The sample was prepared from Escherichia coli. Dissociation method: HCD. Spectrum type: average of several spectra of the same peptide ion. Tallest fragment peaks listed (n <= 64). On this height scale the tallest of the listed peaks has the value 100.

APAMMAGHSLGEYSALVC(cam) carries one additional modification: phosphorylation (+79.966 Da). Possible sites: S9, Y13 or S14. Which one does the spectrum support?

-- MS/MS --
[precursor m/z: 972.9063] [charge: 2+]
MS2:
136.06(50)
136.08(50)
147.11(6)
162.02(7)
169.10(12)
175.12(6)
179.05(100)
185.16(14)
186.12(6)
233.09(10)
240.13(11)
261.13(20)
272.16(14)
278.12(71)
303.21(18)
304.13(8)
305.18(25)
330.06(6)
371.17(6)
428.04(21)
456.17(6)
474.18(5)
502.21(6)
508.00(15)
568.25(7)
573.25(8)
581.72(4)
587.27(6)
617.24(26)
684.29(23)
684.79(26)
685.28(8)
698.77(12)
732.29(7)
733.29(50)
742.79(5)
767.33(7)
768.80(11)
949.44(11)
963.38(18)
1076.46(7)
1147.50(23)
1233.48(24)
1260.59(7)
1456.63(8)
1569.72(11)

The modification resides on S9; written in full, APAMMAGHS(ph)LGEYSALVC(cam). The observation of b12++ at 617.24 and b12 at 1233.48 is consistent with S9 and inconsistent with Y13. What is seen for b12++ at 617.24, b13++ at 698.77 and b12 at 1233.48 fits S9 and does not fit S14.

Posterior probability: 99%
Interpreted peaks: 179.05: y1; 278.12: y2; 169.10: b2; 240.13: b3; 371.17: b4; 502.21: b5; 573.25: b6; 767.33: b8; 1233.48: b12; 617.24: b12++; 698.77: b13++; 949.44: b10-H3PO4; 568.25: b12-H3PO4++; 733.29: b14-H2O++; 1456.63: b15-H3PO4; 768.80: b15-H2O++; 1569.72: b16-H3PO4; 272.16: internal SAL; 136.08: imm. Y